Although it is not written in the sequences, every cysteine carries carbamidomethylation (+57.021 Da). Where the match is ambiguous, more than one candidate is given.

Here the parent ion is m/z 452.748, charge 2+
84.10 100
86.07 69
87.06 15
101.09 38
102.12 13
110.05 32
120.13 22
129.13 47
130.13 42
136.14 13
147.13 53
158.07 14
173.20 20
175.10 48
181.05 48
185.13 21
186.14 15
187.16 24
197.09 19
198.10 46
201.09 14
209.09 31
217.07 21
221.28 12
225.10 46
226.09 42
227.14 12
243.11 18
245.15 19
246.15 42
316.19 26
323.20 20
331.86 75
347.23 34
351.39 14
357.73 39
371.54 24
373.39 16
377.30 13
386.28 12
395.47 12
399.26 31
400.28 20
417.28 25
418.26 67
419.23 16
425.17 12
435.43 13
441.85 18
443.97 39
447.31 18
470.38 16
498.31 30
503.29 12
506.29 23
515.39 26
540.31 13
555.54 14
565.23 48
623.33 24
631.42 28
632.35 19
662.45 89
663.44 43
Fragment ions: 147.13: y1+, 246.15: y2+, 347.23: y3+, 418.26: y4+, 565.23: y5+, 662.45: y6+, 331.86: y6++, 243.11: b2+, 129.13: y1-H2O+, 225.10: b2-H2O+, 540.31: b5-H2O+, 101.09: a1+, 443.97: parent-H2O++, 120.13: F immonium, 419.23: y4+ isotope, 663.44: y6+ isotope
Candidate: QNPFATVK
Assignment confidence: secure, 99%
Matched intensity: 37%
Backbone bonds with an ion: 6 of 7
Stretches of unproven order: Q1-N2

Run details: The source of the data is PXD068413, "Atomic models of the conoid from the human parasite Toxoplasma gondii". This sample is of Toxoplasma gondii origin. Digestion: trypsin. Spectrometer: Orbitrap Eclipse. Fragments were measured at unit resolution, so match them within 0.5 m/z.